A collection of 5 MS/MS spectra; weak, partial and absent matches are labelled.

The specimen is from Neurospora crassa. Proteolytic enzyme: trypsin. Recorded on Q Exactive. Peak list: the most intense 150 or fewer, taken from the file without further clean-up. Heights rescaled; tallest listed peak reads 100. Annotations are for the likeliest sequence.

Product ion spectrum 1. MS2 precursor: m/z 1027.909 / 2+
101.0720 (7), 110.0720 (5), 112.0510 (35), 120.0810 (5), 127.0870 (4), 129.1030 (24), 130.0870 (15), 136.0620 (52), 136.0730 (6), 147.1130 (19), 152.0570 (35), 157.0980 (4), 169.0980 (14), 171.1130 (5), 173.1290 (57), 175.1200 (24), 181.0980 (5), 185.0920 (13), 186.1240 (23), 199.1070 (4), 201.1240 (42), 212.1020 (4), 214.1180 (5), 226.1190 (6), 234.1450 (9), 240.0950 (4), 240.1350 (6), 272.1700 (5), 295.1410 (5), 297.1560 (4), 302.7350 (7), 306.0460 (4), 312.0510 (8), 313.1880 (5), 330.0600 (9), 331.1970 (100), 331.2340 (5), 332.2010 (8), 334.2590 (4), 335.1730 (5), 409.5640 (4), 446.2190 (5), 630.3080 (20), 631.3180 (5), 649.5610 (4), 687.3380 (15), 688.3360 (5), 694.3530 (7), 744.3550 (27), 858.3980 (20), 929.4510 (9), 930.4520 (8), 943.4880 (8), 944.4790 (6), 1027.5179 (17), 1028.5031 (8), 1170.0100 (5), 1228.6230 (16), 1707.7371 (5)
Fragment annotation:
mz,ion
147.1130,y1 +K
234.1450,y2 +S
331.1970,y3 +P
446.2190,y4 +D
630.3080,y6 +PS
687.3380,y7 +G
744.3550,y8 +G
858.3980,y9 +N
201.1240,b2 +SL
129.1030,y1-H2O
130.0870,y1-NH3
313.1880,y3-H2O
173.1290,a2
157.0980,internal PS-CO
171.1130,internal LG
185.0920,internal PS
212.1020,internal GGP
332.2010,y3 M+1
688.3360,y7 M+1
Shortlist:
- SLLGGGDS(ph)DDEANGGPSDPSK - 0.90
Theoretical neutral mass: 2053.8114 Da
Source protein: FK506-binding protein 4 (fkr-4, Q7SCN0)

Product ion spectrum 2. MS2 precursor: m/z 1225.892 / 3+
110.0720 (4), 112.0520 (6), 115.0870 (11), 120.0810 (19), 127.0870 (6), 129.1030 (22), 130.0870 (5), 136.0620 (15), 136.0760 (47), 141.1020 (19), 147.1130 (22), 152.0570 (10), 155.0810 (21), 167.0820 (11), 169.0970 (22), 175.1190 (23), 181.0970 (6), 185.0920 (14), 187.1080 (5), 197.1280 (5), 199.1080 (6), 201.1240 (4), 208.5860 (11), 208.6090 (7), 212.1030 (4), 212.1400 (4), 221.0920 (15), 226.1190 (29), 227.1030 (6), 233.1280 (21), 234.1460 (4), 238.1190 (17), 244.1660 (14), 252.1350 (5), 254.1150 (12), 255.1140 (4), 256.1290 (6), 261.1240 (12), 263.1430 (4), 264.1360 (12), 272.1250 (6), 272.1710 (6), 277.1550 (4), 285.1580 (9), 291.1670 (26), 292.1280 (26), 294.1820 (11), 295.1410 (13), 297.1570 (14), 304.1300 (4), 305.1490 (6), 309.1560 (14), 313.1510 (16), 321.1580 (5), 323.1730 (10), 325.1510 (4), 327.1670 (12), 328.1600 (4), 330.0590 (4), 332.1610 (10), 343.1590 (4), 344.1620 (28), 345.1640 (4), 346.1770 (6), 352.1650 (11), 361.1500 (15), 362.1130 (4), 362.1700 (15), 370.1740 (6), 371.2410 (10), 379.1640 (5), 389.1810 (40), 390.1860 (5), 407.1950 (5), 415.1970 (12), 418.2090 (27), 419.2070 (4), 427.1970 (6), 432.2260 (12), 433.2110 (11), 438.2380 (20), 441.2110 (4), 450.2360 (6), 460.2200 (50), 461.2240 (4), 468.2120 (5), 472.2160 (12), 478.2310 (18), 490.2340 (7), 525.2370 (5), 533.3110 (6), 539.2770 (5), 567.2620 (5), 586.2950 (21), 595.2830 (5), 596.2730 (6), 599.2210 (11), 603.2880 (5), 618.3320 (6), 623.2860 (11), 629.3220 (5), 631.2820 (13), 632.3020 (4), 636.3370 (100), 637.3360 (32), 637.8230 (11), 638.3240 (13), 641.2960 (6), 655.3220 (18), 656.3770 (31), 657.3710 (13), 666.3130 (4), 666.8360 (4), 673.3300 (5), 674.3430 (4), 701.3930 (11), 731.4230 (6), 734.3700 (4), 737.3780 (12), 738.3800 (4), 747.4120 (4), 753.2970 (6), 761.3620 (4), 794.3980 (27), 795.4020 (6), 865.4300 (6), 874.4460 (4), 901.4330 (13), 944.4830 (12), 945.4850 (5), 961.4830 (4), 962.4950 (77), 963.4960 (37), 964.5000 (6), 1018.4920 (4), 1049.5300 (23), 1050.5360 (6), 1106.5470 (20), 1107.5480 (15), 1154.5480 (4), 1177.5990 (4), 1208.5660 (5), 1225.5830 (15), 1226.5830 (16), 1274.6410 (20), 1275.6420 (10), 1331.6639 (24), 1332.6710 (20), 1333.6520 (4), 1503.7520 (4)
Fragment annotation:
mz,ion
147.1130,y1 +K
234.1460,y2 +S
291.1670,y3 +G
438.2380,y4 +F
539.2770,y5 +T
636.3370,y6 +P
737.3780,y7 +T
794.3980,y8 +G
962.4950,y10 +PA
1049.5300,y11 +S
1106.5470,y12 +G
1177.5990,y13 +A
1274.6410,y14 +P
637.8230,y14^2
1331.6639,y15 +G
1503.7520,y17 +TA
187.1080,b2 +SV
407.1950,b4 +YG
478.2310,b5 +A
641.2960,b6 +Y
129.1030,y1-H2O
130.0870,y1-NH3
618.3320,y6-H2O
944.4830,y10-H2O
169.0970,b2-H2O
332.1610,b3-H2O
389.1810,b4-H2O
460.2200,b5-H2O
623.2860,b6-H2O
450.2360,a5
127.0870,internal PG-CO
155.0810,internal PG
167.0820,internal PS-H2O
181.0970,internal TP-H2O
185.0920,internal PS
199.1080,internal TP
221.0920,internal YG
226.1190,internal AGP
233.1280,internal YP-CO
238.1190,internal SPA-H2O
252.1350,internal PGP
254.1150,internal PSS-H2O
256.1290,internal SPA
261.1240,internal YP
272.1250,internal PSS
292.1280,internal YGA
297.1570,internal AGPA
313.1510,internal PAGS
327.1670,internal TAGP
344.1620,internal PYT-H2O
346.1770,internal PTF
362.1700,internal PYT
415.1970,internal YPGP
433.2110,internal PYTA
490.2340,internal PYTAG
120.0810,immonium F
136.0760,immonium Y
345.1640,internal PYT-H2O M+1
390.1860,b4-H2O M+1
461.2240,b5-H2O M+1
637.3360,y6 M+1
638.3240,y14^2 M+1
738.3800,y7 M+1
795.4020,y8 M+1
945.4850,y10-H2O M+1
963.4960,y10 M+1
964.5000,y10 M+2
1050.5360,y11 M+1
1107.5480,y12 M+1
1275.6420,y14 M+1
1332.6710,y15 M+1
Shortlist:
- SVYGAYPGPPSPAS(ph)PMPSSPYTAGPAGSPAGTPTFGSK picked at isotope +2 - 0.40
- SVYGAYPGPPS(ph)PASPMPSSPYTAGPAGSPAGTPTFGSK picked at isotope +2 - 0.20
- SVYGAYPGPPSPASPMPSS(ph)PYTAGPAGSPAGTPTFGSK picked at isotope +2 - 0.20
- SVYGAYPGPPSPASPMPS(ph)SPYTAGPAGSPAGTPTFGSK picked at isotope +2 - 0.05
- anything else - 0.15
Localization is not certain.
Source protein: Uncharacterized protein (NCU05575, Q7S6Y8)

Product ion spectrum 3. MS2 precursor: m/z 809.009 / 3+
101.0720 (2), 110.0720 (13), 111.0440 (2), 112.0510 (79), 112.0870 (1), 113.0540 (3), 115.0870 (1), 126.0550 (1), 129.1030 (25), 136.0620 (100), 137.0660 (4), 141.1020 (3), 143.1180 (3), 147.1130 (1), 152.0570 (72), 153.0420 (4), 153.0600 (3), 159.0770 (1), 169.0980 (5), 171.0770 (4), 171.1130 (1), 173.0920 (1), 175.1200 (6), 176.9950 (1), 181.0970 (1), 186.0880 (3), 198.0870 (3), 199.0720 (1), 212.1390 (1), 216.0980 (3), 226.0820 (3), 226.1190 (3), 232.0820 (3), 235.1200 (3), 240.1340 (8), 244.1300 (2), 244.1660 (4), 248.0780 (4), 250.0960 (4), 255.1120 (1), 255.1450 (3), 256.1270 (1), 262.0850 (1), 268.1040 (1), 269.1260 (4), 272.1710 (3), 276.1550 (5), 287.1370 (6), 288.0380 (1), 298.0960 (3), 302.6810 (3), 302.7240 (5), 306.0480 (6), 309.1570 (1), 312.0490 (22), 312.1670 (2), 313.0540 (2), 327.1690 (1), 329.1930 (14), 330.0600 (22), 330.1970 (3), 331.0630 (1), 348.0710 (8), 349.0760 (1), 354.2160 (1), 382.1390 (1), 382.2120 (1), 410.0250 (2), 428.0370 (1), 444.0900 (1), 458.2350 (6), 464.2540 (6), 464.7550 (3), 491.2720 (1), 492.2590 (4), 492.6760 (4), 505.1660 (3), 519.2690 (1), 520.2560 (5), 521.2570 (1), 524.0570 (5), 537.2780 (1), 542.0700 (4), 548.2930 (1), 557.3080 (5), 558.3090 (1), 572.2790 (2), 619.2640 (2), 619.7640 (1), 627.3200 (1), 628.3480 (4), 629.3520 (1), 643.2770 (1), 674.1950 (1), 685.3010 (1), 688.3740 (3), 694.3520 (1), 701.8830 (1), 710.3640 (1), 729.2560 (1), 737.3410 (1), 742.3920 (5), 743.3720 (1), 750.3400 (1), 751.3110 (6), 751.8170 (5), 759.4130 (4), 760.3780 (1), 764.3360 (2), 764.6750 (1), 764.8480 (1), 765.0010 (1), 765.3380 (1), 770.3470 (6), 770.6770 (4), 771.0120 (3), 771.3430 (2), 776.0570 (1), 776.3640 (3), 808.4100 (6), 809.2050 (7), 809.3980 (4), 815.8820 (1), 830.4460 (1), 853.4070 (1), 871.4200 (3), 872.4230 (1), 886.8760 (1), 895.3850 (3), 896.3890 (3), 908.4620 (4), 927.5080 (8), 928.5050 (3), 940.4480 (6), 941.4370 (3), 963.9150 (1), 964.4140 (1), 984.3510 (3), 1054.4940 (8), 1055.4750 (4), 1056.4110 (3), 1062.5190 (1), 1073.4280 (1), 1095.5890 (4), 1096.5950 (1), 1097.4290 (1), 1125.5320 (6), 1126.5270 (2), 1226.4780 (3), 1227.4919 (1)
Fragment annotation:
mz,ion
175.1200,y1 +R
272.1710,y2 +P
329.1930,y3 +G
458.2350,y4 +E
557.3080,y5 +V
628.3480,y6 +A
742.3920,y7 +N
871.4200,y8 +E
216.0980,b2 +QS
287.1370,b3 +A
537.2780,b5 +LH
1073.4280,b9
255.1450,y2-NH3
312.1670,y3-NH3
853.4070,y8-H2O
940.4480,y9-H3PO4
1054.4940,y10-H3PO4
1125.5320,y11-H3PO4
627.3200,y12-H3PO4^2
764.8480,y14-H3PO4^2
895.3850,y16-H3PO4^2
963.9150,y17-H3PO4^2
198.0870,b2-H2O
199.0720,b2-NH3
269.1260,b3-H2O
382.2120,b4-H2O
519.2690,b5-H2O
520.2560,b5-NH3
101.0720,a1
110.0720,immonium H
112.0870,immonium R-NH3
330.1970,y3 M+1
521.2570,b5-NH3 M+1
558.3090,y5 M+1
629.3520,y6 M+1
872.4230,y8 M+1
964.4140,y17-H3PO4^2 M+1
1126.5270,y11-H3PO4 M+1
Shortlist:
- QSALHC(cam)TC(cam)DKANS(ph)ENAVEGPR picked at isotope +1 - 0.99
Theoretical neutral mass: 2422.9995 Da
Source protein: Copper resistance protein Crd2 (NCU05512, Q7S6S7)

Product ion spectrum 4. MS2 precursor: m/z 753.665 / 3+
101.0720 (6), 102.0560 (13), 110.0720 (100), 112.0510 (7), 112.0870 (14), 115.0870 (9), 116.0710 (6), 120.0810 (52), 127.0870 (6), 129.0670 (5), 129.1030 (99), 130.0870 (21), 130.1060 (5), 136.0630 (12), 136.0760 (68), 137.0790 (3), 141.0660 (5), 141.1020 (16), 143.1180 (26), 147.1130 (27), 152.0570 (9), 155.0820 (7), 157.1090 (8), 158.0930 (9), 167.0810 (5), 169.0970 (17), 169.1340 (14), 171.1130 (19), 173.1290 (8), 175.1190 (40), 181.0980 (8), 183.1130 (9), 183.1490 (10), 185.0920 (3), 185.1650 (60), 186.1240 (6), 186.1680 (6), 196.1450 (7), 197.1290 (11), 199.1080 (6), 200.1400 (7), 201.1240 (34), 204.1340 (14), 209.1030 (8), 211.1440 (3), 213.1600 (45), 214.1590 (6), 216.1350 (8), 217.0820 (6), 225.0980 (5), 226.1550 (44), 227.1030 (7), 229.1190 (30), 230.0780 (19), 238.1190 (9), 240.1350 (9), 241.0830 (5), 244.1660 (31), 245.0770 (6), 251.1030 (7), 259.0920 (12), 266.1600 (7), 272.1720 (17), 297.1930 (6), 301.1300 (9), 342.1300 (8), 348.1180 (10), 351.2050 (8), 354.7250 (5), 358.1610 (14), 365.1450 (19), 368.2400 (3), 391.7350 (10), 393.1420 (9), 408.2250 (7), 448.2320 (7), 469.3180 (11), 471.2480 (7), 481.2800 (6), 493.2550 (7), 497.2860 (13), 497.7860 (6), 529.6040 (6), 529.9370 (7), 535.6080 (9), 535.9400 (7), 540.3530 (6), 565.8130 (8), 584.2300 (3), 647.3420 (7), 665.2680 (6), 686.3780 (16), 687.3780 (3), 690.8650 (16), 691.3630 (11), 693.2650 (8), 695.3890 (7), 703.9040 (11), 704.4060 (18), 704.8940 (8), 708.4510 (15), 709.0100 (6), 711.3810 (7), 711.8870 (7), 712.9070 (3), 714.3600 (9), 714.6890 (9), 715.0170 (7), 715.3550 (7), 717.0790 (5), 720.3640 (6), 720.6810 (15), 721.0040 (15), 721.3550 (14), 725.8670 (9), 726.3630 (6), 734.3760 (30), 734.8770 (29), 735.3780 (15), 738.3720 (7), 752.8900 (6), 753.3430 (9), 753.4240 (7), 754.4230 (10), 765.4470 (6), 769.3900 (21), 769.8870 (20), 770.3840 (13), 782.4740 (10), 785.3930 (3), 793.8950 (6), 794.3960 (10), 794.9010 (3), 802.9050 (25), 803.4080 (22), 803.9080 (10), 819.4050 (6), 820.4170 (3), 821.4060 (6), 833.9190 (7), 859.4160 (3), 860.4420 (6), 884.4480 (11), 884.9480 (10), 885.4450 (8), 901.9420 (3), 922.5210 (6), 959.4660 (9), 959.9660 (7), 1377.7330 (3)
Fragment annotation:
mz,ion
175.1190,y1 +R
272.1720,y2 +P
782.4740,y7
391.7350,y7^2
230.0780,b3 +GGD
393.1420,b4 +Y
693.2650,b6 +YH
584.2300,b10^2
157.1090,y1-H2O
158.0930,y1-NH3
765.4470,y7-NH3
922.5210,y9-H3PO4
497.2860,y10-H3PO4^2
565.8130,y11-H3PO4^2
647.3420,y12-H3PO4^2
690.8650,y13-H3PO4^2
734.3760,y14-H3PO4^2
802.9050,y15-H3PO4^2
884.4480,y16-H3PO4^2
365.1450,a4
665.2680,a6
720.6810,prec-H3PO4^3
110.0720,immonium H
112.0870,immonium R-NH3
136.0760,immonium Y
137.0790,immonium Y M+1
497.7860,y10-H3PO4^2 M+1
691.3630,y13-H3PO4^2 M+1
734.8770,y14-H3PO4^2 M+1
735.3780,y14-H3PO4^2 M+2
803.4080,y15-H3PO4^2 M+1
803.9080,y15-H3PO4^2 M+2
884.9480,y16-H3PO4^2 M+1
885.4450,y16-H3PO4^2 M+2
Shortlist:
- GGDYYHSSYHAS(ph)APSLGRPR picked at isotope +1 - 0.95
Theoretical neutral mass: 2256.9702 Da
Source protein: Annexin ANXC4 (NCU02139, Q7SE37)

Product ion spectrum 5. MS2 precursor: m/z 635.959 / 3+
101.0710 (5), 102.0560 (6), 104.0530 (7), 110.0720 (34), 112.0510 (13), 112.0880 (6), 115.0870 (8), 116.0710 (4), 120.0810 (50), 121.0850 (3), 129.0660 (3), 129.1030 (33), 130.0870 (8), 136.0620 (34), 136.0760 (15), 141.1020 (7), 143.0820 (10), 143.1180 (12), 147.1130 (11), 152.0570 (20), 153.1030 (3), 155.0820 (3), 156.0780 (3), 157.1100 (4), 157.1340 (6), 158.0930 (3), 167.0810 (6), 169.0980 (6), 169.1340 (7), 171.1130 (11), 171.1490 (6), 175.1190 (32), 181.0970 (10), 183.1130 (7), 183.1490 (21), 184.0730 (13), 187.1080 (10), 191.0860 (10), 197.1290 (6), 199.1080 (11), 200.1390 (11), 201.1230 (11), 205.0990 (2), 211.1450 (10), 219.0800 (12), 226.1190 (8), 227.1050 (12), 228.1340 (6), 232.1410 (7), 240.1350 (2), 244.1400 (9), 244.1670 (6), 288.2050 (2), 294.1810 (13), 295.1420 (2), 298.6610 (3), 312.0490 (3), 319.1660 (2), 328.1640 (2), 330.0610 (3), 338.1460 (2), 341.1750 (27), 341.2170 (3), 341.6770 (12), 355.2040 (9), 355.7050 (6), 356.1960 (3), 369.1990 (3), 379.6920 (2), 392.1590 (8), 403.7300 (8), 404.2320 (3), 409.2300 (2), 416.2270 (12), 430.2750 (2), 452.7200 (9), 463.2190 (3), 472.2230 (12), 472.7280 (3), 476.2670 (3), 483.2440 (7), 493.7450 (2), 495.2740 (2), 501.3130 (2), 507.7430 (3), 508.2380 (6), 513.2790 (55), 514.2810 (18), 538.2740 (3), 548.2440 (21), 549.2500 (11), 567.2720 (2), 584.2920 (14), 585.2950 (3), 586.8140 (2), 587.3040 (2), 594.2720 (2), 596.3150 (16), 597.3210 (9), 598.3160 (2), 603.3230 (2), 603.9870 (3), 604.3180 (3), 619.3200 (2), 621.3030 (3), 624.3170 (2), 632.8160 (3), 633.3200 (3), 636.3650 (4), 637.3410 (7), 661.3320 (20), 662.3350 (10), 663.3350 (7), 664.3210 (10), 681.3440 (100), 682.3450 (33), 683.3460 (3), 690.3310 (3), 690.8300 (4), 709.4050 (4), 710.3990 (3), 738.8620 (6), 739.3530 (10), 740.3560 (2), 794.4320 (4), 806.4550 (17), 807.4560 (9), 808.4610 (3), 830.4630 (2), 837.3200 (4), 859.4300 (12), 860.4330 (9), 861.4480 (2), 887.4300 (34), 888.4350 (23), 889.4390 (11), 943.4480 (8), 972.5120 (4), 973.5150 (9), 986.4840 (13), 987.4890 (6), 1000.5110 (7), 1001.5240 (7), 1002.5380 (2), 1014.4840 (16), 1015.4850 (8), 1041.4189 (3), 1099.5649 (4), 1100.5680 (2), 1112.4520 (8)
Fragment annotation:
mz,ion
175.1190,y1 +R
232.1410,y2 +G
369.1990,y3 +H
483.2440,y4 +N
584.2920,y5 +T
681.3440,y6 +P
341.1750,y6^2
794.4320,y7 +I
244.1400,b2 +SR
837.3200,b8
1041.4189,b10 +FG
1112.4520,b11 +A
157.1100,y1-H2O
158.0930,y1-NH3
567.2720,y5-NH3
664.3210,y6-NH3
538.2740,b5-H3PO4
739.3530,b8-H3PO4
943.4480,b10-H3PO4
472.2230,b10-H3PO4^2
1014.4840,b11-H3PO4
507.7430,b11-H3PO4^2
101.0710,immonium Q
110.0720,immonium H
112.0880,immonium R-NH3
120.0810,immonium F
121.0850,immonium F M+1
341.6770,y6^2 M+1
472.7280,b10-H3PO4^2 M+1
585.2950,y5 M+1
682.3450,y6 M+1
683.3460,y6 M+2
740.3560,b8-H3PO4 M+1
1015.4850,b11-H3PO4 M+1
Shortlist:
- SRPQS(ph)SGGFGAIPTNHGR - 0.55
- SRPQSS(ph)GGFGAIPTNHGR - 0.35
- S(ph)RPQSSGGFGAIPTNHGR - 0.05
Localization is not certain.
Source protein: non-specific serine/threonine protein kinase (stk-50, Q7RVX6)